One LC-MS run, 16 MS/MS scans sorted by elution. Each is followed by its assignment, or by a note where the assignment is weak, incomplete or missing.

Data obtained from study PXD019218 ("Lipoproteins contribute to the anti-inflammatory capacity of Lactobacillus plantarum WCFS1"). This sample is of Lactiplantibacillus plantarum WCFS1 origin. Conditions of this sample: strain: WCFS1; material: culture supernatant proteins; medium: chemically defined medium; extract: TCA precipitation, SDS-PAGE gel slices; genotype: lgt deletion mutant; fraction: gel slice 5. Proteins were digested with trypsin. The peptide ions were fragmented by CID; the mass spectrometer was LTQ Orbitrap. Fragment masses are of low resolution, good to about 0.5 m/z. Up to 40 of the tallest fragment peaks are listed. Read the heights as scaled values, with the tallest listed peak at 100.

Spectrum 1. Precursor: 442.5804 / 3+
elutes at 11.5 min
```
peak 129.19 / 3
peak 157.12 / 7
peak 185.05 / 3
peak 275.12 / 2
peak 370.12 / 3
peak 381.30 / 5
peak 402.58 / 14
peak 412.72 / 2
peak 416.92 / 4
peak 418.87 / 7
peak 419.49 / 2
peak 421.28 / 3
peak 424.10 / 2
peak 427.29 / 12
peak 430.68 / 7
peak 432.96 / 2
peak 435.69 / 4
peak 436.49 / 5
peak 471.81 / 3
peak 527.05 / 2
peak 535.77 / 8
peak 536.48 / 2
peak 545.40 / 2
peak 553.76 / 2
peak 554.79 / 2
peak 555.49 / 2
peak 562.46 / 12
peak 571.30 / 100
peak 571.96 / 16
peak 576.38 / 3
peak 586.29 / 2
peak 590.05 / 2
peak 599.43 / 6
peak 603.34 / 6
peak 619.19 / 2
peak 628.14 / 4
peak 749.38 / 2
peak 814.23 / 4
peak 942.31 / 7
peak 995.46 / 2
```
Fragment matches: 157.12 = a2; 185.05 = b2; 381.30 = y9^3+; 424.10 = y3; 471.81 = y7^2+; 535.77 = y8^2+; 562.46 = y9-18^2+; 571.30 = y4 or y9^2+; 814.23 = y6; 942.31 = y7
Peptide candidates:
1. AIAKKENFNYK - near certain
Precursor mass error: +4.1 ppm
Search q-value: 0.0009

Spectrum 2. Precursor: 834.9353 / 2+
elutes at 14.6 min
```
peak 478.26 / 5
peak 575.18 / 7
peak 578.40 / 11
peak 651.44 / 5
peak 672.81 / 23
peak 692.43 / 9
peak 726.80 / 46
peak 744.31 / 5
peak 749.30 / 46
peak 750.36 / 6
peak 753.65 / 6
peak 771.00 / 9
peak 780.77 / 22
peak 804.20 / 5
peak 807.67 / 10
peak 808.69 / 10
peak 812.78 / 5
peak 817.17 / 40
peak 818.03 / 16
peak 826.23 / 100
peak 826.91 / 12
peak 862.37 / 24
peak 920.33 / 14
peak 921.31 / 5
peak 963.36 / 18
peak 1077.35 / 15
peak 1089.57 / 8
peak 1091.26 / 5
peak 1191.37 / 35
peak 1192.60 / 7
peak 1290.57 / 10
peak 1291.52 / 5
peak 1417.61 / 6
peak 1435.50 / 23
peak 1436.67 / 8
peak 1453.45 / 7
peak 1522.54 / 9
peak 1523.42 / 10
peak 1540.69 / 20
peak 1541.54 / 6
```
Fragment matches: 478.26 = b4; 575.18 = b5-17; 578.40 = y6; 692.43 = y7; 749.30 = y8; 750.36 = y8 isotope; 771.00 = y15^2+; 826.23 = precursor-18^2+; 862.37 = y9; 920.33 = b8; 921.31 = b8 isotope; 963.36 = y10; 1077.35 = y11; 1091.26 = b10; 1191.37 = y12; 1290.57 = y13; 1291.52 = y13 isotope; 1417.61 = b14-18; 1435.50 = b14; 1436.67 = b14 isotope; 1453.45 = y14; 1522.54 = b15; 1540.69 = y15; 1541.54 = y15 isotope
Peptide candidates:
1. KSYVNNTLGNGSTVSK - near certain
Precursor mass error: +4.9 ppm
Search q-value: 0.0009

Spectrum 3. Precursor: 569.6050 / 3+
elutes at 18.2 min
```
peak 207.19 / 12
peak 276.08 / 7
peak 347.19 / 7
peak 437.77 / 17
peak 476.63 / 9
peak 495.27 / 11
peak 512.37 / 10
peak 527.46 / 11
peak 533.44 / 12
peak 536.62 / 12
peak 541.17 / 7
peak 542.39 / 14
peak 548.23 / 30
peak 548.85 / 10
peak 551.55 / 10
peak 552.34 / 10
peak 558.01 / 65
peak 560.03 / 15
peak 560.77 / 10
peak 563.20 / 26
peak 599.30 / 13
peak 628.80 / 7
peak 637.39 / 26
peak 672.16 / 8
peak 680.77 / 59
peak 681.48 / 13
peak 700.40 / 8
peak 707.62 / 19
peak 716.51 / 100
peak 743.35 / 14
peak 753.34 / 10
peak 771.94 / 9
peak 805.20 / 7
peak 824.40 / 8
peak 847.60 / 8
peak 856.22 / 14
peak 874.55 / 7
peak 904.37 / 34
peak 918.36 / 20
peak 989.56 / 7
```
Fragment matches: 276.08 = b2; 347.19 = b3; 437.77 = y7^2+; 495.27 = y8^2+ or y4-17; 512.37 = y4; 599.30 = y5; 637.39 = y11^2+; 680.77 = y12^2+; 700.40 = b7-18; 716.51 = y13^2+; 874.55 = y7; 989.56 = y8
Peptide candidates:
1. M[+15.9949]QASGNIDFQSHTVR - near certain
Precursor mass error: +5.2 ppm
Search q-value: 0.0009

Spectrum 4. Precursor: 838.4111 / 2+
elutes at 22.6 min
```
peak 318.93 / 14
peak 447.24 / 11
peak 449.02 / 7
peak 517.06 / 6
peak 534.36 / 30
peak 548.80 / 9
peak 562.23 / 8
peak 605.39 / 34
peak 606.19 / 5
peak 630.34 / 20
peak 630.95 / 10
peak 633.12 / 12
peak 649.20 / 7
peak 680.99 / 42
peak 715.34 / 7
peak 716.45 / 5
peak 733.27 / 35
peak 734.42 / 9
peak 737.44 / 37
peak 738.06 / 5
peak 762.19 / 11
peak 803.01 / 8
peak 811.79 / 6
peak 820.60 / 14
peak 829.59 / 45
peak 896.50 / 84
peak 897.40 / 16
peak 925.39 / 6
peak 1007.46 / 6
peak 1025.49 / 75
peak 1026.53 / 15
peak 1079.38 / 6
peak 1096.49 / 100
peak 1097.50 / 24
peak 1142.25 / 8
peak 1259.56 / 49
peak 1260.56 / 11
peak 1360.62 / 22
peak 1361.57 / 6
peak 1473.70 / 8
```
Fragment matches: 447.24 = y4; 449.02 = y8^2+; 534.36 = y5; 548.80 = y10^2+; 562.23 = b5-18; 605.39 = y6; 606.19 = y6 isotope; 630.34 = y11^2+; 680.99 = y12^2+; 715.34 = y7-18; 733.27 = y7; 734.42 = y7 isotope; 737.44 = y13^2+; 762.19 = b7-18; 803.01 = y14^2+; 829.59 = precursor-18^2+; 896.50 = y8; 897.40 = y8 isotope; 925.39 = b8-18; 1007.46 = y9-18; 1025.49 = y9; 1026.53 = y9 isotope; 1079.38 = y10-17; 1096.49 = y10; 1097.50 = y10 isotope; 1259.56 = y11; 1260.56 = y11 isotope; 1360.62 = y12; 1361.57 = y12 isotope
Peptide candidates:
1. AMLTYAEYQASKGSR - near certain
Precursor mass error: +2.4 ppm
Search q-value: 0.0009

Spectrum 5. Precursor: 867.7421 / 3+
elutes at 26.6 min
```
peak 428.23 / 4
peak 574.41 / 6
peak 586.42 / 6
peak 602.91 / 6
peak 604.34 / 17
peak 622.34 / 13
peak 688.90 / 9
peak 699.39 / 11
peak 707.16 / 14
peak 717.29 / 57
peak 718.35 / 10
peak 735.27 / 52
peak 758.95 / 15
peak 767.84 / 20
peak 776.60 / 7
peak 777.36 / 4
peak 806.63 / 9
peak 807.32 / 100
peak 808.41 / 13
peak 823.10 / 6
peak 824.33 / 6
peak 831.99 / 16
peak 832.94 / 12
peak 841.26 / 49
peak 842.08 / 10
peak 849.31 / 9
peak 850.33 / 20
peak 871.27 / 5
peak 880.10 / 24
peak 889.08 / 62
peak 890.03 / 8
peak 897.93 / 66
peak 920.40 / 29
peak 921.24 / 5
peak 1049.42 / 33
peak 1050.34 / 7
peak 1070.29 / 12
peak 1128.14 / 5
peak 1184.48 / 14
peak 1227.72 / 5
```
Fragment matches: 604.34 = y11^2+; 688.90 = b13-18^2+; 767.84 = b15-18^2+; 807.32 = y7; 808.41 = y7 isotope; 841.26 = b16^2+; 889.08 = b17-18^2+; 897.93 = b17^2+; 920.40 = y8; 921.24 = y8 isotope; 1049.42 = y9; 1050.34 = y9 isotope; 1070.29 = b20^2+; 1128.14 = b21^2+; 1184.48 = b22^2+
Peptide candidates:
1. SSSSSKQTANWTESAELPTM[+15.9949]DISK - very likely
Precursor mass error: +5.1 ppm
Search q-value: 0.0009

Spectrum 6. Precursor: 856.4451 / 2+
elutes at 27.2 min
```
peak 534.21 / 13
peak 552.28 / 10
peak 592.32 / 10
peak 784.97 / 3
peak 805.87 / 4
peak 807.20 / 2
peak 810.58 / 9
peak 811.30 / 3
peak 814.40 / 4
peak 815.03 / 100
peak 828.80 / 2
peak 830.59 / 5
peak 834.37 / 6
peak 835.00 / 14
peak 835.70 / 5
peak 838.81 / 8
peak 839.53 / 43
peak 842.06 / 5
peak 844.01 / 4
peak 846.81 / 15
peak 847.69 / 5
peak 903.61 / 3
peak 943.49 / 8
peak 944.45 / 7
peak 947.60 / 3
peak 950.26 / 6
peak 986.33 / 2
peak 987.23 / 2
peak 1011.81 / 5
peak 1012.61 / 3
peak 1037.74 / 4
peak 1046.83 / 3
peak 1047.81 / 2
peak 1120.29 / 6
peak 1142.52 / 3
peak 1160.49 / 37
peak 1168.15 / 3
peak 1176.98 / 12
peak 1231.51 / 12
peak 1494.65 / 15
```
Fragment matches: 534.21 = b6-18; 552.28 = b6; 592.32 = y6; 834.37 = y9-17; 950.26 = y10; 1142.52 = y12-18; 1160.49 = y12; 1231.51 = y13; 1494.65 = b16
Peptide candidates:
1. [-17.0265]-QAGIKAPIVGSDGMADAK - very likely
Precursor mass error: +8.5 ppm
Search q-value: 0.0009

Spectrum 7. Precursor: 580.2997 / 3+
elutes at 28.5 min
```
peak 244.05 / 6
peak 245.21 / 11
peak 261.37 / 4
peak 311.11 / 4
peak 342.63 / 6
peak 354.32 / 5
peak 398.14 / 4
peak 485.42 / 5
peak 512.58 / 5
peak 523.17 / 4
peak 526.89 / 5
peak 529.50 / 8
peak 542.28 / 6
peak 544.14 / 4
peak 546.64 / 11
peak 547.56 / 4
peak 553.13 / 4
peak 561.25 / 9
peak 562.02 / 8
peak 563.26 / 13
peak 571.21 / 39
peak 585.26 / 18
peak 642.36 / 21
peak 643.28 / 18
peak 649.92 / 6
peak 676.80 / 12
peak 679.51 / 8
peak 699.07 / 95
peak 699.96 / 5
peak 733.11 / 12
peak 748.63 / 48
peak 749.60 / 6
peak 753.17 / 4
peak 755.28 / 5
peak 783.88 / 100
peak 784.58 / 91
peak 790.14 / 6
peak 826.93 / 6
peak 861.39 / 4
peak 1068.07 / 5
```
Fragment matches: 244.05 = b3; 354.32 = b8-18^2+; 523.17 = y14^3+; 546.64 = y15^3+; 571.21 = b6; 585.26 = y10^2+; 642.36 = y11^2+ or b13-18^2+; 699.07 = y12^2+; 733.11 = b14^2+; 748.63 = y13^2+; 783.88 = y14^2+
Peptide candidates:
1. TAAVIDGPWM[+15.9949]AATYKK - very likely
Precursor mass error: +0.7 ppm
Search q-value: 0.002

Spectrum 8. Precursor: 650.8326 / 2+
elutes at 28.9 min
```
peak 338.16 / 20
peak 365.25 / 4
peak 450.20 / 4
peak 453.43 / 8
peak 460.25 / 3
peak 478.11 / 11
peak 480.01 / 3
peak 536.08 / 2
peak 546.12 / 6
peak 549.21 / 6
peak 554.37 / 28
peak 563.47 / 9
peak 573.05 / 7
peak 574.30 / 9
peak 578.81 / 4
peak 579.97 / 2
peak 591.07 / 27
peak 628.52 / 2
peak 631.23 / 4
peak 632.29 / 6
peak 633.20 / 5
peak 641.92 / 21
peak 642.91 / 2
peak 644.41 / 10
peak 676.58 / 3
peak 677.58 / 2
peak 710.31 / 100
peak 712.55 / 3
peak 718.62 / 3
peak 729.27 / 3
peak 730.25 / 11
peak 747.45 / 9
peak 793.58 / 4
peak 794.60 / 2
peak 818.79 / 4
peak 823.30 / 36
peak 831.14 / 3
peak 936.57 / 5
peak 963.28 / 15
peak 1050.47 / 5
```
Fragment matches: 338.16 = y2; 365.25 = b3; 450.20 = a4; 453.43 = y3; 460.25 = b4-18; 478.11 = b4; 554.37 = y4; 574.30 = b5-17; 591.07 = b5; 631.23 = b6-17; 641.92 = precursor-18^2+; 710.31 = y6; 729.27 = b7-18; 730.25 = b7-17; 747.45 = b7; 823.30 = y7; 936.57 = y8; 963.28 = b9; 1050.47 = y9
Peptide candidates:
1. YSNLIGVTDYR - near certain
Precursor mass error: +3.6 ppm
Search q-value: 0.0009

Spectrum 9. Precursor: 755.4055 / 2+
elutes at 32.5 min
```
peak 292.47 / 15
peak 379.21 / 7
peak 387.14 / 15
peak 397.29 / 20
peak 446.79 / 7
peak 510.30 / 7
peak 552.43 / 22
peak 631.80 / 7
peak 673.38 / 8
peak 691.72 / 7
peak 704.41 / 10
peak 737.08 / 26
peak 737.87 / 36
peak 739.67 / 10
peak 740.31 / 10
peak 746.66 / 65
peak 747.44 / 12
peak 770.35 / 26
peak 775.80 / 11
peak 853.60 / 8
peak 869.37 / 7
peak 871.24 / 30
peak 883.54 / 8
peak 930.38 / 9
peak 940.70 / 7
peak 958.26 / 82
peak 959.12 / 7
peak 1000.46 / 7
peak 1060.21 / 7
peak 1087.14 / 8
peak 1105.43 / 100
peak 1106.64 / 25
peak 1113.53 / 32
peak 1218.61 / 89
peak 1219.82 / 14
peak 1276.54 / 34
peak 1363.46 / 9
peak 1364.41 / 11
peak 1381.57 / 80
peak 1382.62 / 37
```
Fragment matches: 379.21 = y3-18; 387.14 = b3-18; 397.29 = y3; 510.30 = y4; 552.43 = b4; 673.38 = y5; 691.72 = y11^2+; 740.31 = b6; 746.66 = precursor-18^2+; 770.35 = y6; 871.24 = y7; 958.26 = y8; 959.12 = y8 isotope; 1000.46 = b8; 1105.43 = y9; 1113.53 = b9; 1218.61 = y10; 1276.54 = b10; 1363.46 = b11; 1381.57 = y11; 1382.62 = y11 isotope
Peptide candidates:
1. KYLFSTPYIYSK - near certain
Precursor mass error: +3.3 ppm
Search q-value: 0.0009

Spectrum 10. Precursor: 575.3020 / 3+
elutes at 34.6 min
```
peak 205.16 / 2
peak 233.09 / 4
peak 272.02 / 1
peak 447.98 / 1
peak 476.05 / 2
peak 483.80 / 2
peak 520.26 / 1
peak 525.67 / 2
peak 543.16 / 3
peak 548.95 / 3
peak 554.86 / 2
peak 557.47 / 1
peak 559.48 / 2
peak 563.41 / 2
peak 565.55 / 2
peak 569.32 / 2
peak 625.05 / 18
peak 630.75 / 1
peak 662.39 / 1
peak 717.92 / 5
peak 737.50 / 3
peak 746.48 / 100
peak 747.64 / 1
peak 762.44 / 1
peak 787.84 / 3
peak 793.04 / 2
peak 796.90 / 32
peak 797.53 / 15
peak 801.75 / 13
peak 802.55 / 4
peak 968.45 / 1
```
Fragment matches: 233.09 = b2; 625.05 = y11^2+; 717.92 = y12^2+; 737.50 = y13-18^2+; 746.48 = y13^2+; 787.84 = y14-18^2+; 796.90 = y14^2+
Peptide candidates:
1. MTGWTGTNLSWTLKK - very likely
Precursor mass error: +4.5 ppm
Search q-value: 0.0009

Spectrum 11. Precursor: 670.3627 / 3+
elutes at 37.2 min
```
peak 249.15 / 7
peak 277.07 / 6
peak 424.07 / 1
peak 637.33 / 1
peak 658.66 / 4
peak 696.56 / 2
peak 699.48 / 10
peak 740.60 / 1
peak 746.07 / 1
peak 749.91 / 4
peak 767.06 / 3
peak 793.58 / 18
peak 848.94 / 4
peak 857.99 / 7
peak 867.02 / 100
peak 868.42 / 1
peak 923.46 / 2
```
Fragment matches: 249.15 = a2; 277.07 = b2; 699.48 = y12^2+; 749.91 = y13^2+; 793.58 = y14^2+; 857.99 = y15-18^2+; 867.02 = y15^2+
Peptide candidates:
1. YLFSTPYIYSKSELAVK - very likely
Precursor mass error: +5.2 ppm
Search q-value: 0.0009

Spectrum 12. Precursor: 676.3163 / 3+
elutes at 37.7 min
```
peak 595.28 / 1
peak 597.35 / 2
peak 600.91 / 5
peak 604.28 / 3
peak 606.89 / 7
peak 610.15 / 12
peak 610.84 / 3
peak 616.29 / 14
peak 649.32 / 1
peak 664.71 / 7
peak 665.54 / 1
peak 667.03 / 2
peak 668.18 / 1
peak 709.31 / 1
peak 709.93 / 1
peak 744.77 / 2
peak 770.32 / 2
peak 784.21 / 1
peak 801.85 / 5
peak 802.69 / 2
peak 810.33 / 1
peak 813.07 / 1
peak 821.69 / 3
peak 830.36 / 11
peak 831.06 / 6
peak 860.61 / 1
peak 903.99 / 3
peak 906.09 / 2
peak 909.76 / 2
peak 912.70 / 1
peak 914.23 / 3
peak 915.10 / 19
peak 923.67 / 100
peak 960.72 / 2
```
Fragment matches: 610.15 = y5; 616.29 = b16^3+ or y16-18^3+; 744.77 = b13^2+; 801.85 = b14^2+; 830.36 = b15^2+; 903.99 = y15^2+; 923.67 = b16^2+
Peptide candidates:
1. YGSWSNAKSHWLANGWY - near certain
Precursor mass error: +7.3 ppm
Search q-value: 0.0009

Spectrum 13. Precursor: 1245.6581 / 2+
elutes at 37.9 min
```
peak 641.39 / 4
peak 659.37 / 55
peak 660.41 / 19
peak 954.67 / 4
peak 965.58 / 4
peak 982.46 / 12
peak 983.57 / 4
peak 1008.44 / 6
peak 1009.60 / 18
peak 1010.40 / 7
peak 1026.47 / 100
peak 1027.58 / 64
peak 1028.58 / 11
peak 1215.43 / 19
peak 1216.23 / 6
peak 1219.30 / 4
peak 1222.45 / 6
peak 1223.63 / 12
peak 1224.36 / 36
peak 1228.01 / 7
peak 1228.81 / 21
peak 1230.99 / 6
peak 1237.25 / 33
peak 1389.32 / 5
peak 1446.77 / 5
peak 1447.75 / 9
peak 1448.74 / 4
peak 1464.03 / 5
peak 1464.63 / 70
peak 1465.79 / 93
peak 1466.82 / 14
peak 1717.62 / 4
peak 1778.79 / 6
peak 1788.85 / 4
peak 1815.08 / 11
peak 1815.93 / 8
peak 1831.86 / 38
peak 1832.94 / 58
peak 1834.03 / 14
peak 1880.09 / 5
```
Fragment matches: 641.39 = y6-18; 659.37 = y6; 660.41 = y6 isotope; 1008.44 = b10-18; 1009.60 = b10-17; 1026.47 = b10; 1027.58 = b10 isotope; 1446.77 = y13-18; 1447.75 = y13-17; 1448.74 = y13-17 isotope; 1464.63 = y13; 1831.86 = b17
Peptide candidates:
1. RLGATITPTDSFQQSIDLVSQGR - toss-up

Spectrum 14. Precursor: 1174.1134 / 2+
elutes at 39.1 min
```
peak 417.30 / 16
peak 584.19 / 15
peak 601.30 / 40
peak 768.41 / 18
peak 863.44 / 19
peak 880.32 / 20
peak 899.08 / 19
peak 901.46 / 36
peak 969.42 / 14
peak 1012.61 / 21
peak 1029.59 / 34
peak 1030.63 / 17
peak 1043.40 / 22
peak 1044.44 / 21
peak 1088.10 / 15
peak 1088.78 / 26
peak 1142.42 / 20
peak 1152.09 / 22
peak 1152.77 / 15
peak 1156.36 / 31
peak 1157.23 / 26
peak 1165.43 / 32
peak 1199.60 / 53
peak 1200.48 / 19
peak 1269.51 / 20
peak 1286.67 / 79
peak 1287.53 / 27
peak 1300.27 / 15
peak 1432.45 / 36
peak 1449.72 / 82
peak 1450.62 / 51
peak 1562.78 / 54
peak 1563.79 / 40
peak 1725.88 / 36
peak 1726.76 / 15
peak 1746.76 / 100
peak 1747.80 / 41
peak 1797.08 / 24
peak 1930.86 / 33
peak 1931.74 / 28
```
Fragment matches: 417.30 = y4; 601.30 = y6; 768.41 = b7-17; 863.44 = y16^2+; 880.32 = b8-18; 899.08 = y17^2+; 901.46 = y9; 1029.59 = y10; 1030.63 = y10 isotope; 1043.40 = b9-18; 1088.10 = y20^2+; 1142.42 = y11; 1165.43 = precursor-18^2+; 1199.60 = y12; 1200.48 = y12 isotope; 1286.67 = y13; 1287.53 = y13 isotope; 1449.72 = y14; 1450.62 = y14 isotope; 1562.78 = y15; 1563.79 = y15 isotope; 1725.88 = y16; 1726.76 = y16 isotope; 1746.76 = b16; 1747.80 = b16 isotope; 1797.08 = y17; 1930.86 = b18; 1931.74 = b18 isotope
Peptide candidates:
1. TASQYAYLYSGIKNADAIVNGK - near certain
Precursor mass error: +11.4 ppm
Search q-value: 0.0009

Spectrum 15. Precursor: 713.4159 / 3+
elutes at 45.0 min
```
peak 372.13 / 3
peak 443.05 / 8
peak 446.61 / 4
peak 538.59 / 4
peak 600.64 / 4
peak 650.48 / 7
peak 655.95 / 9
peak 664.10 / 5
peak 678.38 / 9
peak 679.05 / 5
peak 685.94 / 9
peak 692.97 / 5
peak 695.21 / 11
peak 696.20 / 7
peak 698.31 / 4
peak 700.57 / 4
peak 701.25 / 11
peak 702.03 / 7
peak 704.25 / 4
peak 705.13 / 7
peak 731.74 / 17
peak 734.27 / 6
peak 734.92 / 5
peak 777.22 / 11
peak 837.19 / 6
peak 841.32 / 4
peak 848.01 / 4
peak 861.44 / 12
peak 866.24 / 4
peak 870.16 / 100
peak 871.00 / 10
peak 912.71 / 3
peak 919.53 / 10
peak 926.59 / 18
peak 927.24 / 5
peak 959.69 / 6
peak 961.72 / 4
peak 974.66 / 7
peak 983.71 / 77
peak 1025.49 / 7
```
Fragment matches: 678.38 = y14^2+; 861.44 = y18-18^2+ or y18-17^2+; 870.16 = y18^2+; 926.59 = y19^2+ or a10; 983.71 = y20^2+
Peptide candidates:
1. TANIGDVIVATVKQATPGGVVK - very likely
Precursor mass error: +7.1 ppm
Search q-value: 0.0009

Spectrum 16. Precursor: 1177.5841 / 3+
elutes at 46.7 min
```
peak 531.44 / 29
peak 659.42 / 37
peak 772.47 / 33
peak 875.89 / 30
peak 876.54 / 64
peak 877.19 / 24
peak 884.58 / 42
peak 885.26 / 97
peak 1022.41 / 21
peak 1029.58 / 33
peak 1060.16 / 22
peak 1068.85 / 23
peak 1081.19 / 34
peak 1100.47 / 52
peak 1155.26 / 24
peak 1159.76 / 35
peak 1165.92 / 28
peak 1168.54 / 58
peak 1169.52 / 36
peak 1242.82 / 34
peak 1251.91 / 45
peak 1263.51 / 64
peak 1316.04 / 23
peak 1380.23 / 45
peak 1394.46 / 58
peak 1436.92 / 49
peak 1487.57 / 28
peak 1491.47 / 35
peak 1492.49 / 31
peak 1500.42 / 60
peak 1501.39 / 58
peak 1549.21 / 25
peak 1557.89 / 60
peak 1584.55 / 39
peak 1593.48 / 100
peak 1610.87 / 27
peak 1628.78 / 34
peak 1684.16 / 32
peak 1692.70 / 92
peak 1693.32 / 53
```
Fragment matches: 531.44 = y5; 659.42 = y6; 772.47 = y7; 1022.41 = y18^2+; 1029.58 = y9; 1060.16 = b21-18^2+; 1068.85 = b21^2+; 1081.19 = y30^3+; 1100.47 = y10; 1168.54 = b12-18; 1169.52 = b12-18 isotope; 1251.91 = y23^2+ or b24^2+; 1263.51 = y11; 1316.04 = b25^2+; 1380.23 = b26^2+; 1394.46 = y12; 1436.92 = b27^2+; 1487.57 = b15; 1500.42 = b28^2+; 1549.21 = b29-17^2+ or b29-18^2+; 1557.89 = b29^2+; 1593.48 = b30^2+; 1628.78 = b31^2+; 1692.70 = b32^2+
Peptide candidates:
1. SSDPTKVDVVTGATESSNTFIMYAEQLQNAAQK - very likely
Precursor mass error: +11.9 ppm
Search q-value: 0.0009